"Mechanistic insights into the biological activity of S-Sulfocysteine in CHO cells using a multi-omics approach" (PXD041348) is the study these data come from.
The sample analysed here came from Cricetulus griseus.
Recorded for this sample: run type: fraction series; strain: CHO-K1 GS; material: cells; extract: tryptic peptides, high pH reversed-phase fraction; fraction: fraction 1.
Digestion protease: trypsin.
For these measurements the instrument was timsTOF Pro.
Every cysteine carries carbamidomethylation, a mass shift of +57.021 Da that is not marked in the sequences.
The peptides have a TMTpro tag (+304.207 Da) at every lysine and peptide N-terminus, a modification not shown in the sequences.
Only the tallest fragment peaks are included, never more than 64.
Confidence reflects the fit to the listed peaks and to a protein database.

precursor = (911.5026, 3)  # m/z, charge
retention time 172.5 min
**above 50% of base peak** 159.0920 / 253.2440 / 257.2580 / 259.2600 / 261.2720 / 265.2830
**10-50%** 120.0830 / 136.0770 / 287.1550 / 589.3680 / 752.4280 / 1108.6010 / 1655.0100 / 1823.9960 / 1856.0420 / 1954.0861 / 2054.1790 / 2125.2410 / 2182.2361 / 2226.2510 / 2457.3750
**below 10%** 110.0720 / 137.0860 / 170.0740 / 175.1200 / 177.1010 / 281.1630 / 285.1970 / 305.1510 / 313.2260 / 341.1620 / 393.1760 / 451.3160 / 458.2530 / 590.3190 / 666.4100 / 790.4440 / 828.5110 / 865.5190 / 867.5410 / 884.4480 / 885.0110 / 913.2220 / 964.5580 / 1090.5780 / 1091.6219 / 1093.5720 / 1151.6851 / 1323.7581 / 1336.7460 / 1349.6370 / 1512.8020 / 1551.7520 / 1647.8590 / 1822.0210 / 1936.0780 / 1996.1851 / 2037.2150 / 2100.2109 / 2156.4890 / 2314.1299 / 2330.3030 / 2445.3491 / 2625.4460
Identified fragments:
- F immonium, 120.0830
- Y immonium, 136.0770
- W immonium, 159.0920
- b3, 589.3680
- b4, 752.4280
- b5, 865.5190
- b10++, 885.0110
- b7-H2O, 1090.5780
- b15++, 1091.6219
- b7, 1108.6010
- b11, 1856.0420
- b13, 2054.1790
- b14, 2125.2410
- b15, 2182.2361
- b17, 2457.3750
- b18-H2O, 2625.4460
Leading candidate: GVQYLNEIKDSVVAGFQWA [99%]
PTMs: only the fixed ones
Molecular formula: C114[13C]14H196N26[15N]4O35
Calculated monoisotopic mass: 2731.4830 Da
Mass error: +1.1 ppm
Bond coverage: 10 of 18
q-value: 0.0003
Termini: one end was not made by the enzyme
Order not fixed by the main ion series: G1-Q3, N6-E7, I8-D10, F16-Q17, W18-A19